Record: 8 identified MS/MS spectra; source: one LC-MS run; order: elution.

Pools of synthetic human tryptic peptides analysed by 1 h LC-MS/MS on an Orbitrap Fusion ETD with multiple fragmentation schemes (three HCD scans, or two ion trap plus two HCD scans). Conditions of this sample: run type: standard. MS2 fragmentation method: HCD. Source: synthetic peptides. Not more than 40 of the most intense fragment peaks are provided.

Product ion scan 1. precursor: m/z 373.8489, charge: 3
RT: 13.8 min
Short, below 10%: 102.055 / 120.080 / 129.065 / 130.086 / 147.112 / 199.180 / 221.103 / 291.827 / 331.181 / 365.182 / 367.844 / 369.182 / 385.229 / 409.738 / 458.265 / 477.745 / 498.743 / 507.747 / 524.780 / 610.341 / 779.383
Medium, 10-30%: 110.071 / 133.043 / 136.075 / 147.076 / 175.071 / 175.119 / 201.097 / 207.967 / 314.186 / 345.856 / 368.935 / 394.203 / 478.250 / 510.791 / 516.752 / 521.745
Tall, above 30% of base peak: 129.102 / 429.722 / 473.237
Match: SSSAC[+57.0215]PGARAR - 99%
Modified residues: carbamidomethylation on C5
Precursor neutral mass: 1118.525 Da
Order not fixed by the main ion series: P6-A10
Matched peaks: 129.065 -> internal GA | 133.043 -> imm. C(cam) | 147.076 -> a2 | 175.071 -> b2 | 175.119 -> y1 | 314.186 -> y6++ | 367.844 -> precursor-H2O+++ | 385.229 -> y3-NH3 | 394.203 -> y7++ | 429.722 -> y8++ | 473.237 -> y9++ | 507.747 -> y10-H2O++ | 516.752 -> y10++ | 610.341 -> y6-NH3

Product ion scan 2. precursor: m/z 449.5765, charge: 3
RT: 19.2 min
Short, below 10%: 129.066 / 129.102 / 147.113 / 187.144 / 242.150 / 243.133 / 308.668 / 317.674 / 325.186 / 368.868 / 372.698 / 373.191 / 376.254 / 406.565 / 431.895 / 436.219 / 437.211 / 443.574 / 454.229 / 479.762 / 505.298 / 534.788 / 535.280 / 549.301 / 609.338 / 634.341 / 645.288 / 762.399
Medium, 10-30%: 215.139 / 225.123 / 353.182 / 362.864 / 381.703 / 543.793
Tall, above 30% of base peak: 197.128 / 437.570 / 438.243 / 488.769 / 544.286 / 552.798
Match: EIQTLQEETKK - 99%
Modified residues: none
Precursor neutral mass: 1345.708 Da
Order not fixed by the main ion series: T9-K10
Matched peaks: 129.102 -> y1-H2O | 147.113 -> y1 | 215.139 -> a2 | 225.123 -> b2-H2O | 242.150 -> internal IQ | 243.133 -> b2 | 308.668 -> y5-H2O++ | 317.674 -> y5++ | 353.182 -> b3-H2O | 368.868 -> y9+++ | 372.698 -> y6-H2O++ | 373.191 -> y6-NH3++ | 376.254 -> y3 | 381.703 -> y6++ | 406.565 -> y10+++ | 438.243 -> y7++ | 443.574 -> precursor-H2O+++ | 454.229 -> b4-H2O | 479.762 -> y8-H2O++ | 488.769 -> y8++ | 505.298 -> y4 | 543.793 -> y9-H2O++ | 544.286 -> y9-NH3++ | 552.798 -> y9++ | 609.338 -> y10++ | 634.341 -> y5 | 762.399 -> y6

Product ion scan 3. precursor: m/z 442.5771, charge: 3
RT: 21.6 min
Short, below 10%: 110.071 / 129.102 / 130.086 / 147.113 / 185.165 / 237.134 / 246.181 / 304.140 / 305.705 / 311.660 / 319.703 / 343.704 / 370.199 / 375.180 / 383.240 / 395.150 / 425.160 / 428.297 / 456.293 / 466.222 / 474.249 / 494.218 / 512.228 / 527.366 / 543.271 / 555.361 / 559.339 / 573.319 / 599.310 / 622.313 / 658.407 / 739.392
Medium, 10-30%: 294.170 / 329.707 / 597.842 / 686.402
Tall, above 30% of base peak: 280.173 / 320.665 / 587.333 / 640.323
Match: MSRVLVPC[+57.0215]HVK - 99%
Modified residues: carbamidomethylation on C8
Precursor neutral mass: 1324.709 Da
Order not fixed by the main ion series: S2-R3
Matched peaks: 110.071 -> imm. H | 129.102 -> y1-H2O | 130.086 -> y1-NH3 | 147.113 -> y1 | 237.134 -> internal HV | 246.181 -> y2 | 294.170 -> b5++ | 320.665 -> y5++ | 343.704 -> b6++ | 370.199 -> y6++ | 375.180 -> b3 | 383.240 -> y3 | 395.150 -> internal PC[+57.0215]H | 456.293 -> internal SRVL | 474.249 -> b4 | 494.218 -> internal VPC[+57.0215]H | 543.271 -> y4 | 559.339 -> a5 | 587.333 -> b5 | 597.842 -> y10++ | 640.323 -> y5 | 658.407 -> a6 | 686.402 -> b6 | 739.392 -> y6

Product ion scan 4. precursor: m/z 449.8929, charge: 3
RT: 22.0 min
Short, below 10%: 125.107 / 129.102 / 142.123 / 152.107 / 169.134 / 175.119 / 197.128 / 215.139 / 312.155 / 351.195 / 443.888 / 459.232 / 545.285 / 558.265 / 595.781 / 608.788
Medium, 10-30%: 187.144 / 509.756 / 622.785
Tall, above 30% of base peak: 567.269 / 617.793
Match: LTDTSERPSWR - 99%
Modified residues: none
Precursor neutral mass: 1346.657 Da
Order not fixed by the main ion series: S5-E6, P8-W10
Matched peaks: 175.119 -> y1 | 187.144 -> a2 | 197.128 -> b2-H2O | 215.139 -> b2 | 312.155 -> b3-H2O | 351.195 -> y5++ | 443.888 -> precursor-H2O+++ | 459.232 -> y7++ | 509.756 -> y8++ | 545.285 -> y4 | 558.265 -> y9-H2O++ | 567.269 -> y9++ | 608.788 -> y10-H2O++ | 617.793 -> y10++

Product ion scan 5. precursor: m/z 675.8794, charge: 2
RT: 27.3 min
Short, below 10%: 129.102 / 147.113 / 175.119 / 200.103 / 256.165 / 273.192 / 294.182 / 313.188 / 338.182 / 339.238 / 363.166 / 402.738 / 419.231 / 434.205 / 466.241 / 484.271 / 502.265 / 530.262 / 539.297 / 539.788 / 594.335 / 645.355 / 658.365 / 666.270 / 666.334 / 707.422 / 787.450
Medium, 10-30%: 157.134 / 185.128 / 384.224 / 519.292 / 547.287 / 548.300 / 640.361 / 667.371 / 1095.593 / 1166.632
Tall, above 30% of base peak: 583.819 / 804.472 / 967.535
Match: ALAQYPLKQYR - 99%
Modified residues: none
Precursor neutral mass: 1349.744 Da
Order not fixed by the main ion series: none
Matched peaks: 157.134 -> a2 | 175.119 -> y1 | 185.128 -> b2 | 200.103 -> internal AQ | 256.165 -> b3 | 313.188 -> internal LAQ | 338.182 -> y2 | 339.238 -> internal PLK | 363.166 -> internal AQY | 384.224 -> b4 | 402.738 -> y6++ | 466.241 -> y3 | 484.271 -> y7++ | 502.265 -> internal QYPL | 519.292 -> a5 | 530.262 -> b5-NH3 | 539.788 -> y8-NH3++ | 547.287 -> b5 | 548.300 -> y8++ | 583.819 -> y9++ | 594.335 -> y4 | 640.361 -> y10++ | 667.371 -> precursor-NH3++ | 707.422 -> y5 | 787.450 -> y6-NH3 | 804.472 -> y6 | 967.535 -> y7 | 1095.593 -> y8 | 1166.632 -> y9

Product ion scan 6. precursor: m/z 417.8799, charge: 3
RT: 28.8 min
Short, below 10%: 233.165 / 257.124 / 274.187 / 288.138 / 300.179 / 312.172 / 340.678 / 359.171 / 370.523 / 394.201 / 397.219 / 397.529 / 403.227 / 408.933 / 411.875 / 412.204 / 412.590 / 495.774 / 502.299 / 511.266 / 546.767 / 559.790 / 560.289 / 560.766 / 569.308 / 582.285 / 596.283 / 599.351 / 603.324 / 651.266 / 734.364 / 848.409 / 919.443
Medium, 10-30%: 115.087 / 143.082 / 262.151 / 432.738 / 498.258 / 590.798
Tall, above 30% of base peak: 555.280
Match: AANMALFRDSR - 99%
Modified residues: none
Precursor neutral mass: 1250.618 Da
Order not fixed by the main ion series: F7-D9, S10-R11
Matched peaks: 115.087 -> a2 | 143.082 -> b2 | 257.124 -> b3 | 262.151 -> y2 | 340.678 -> y5++ | 359.171 -> y3-H2O | 370.523 -> y9+++ | 394.201 -> y10+++ | 397.219 -> y6++ | 411.875 -> precursor-H2O+++ | 412.204 -> precursor-NH3+++ | 432.738 -> y7++ | 498.258 -> y8++ | 546.767 -> y9-NH3++ | 555.280 -> y9++ | 582.285 -> y10-NH3++ | 590.798 -> y10++

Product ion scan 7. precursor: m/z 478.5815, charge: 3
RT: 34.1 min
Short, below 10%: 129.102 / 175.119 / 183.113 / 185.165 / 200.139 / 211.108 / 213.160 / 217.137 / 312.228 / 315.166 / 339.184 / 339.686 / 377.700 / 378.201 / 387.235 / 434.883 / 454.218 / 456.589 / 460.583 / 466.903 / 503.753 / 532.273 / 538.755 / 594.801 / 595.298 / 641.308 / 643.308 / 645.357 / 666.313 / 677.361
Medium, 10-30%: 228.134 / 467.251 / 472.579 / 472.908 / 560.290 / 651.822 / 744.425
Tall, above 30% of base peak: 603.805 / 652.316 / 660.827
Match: INSWC[+57.0215]TRLIDR - 99%
Modified residues: carbamidomethylation on C5
Precursor neutral mass: 1432.723 Da
Order not fixed by the main ion series: T6-D10
Matched peaks: 175.119 -> y1 | 200.139 -> a2 | 211.108 -> b2-NH3 | 228.134 -> b2 | 315.166 -> b3 | 387.235 -> y6++ | 467.251 -> y7++ | 472.579 -> precursor-H2O+++ | 472.908 -> precursor-NH3+++ | 560.290 -> y8++ | 594.801 -> y9-H2O++ | 595.298 -> y9-NH3++ | 603.805 -> y9++ | 651.822 -> y10-H2O++ | 652.316 -> y10-NH3++ | 660.827 -> y10++

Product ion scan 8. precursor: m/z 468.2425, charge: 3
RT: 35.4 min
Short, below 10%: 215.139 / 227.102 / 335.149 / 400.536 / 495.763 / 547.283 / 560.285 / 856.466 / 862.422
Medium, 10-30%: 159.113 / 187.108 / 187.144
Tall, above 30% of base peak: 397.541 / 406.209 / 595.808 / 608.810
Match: SVPEKMEQLWR - 90%
Modified residues: none
Precursor neutral mass: 1401.706 Da
Order not fixed by the main ion series: S1-V2, M6-R11
Matched peaks: 159.113 -> a2 | 187.108 -> b2 | 406.209 -> y9+++ | 495.763 -> y7++ | 560.285 -> y8++ | 608.810 -> y9++ | 862.422 -> y6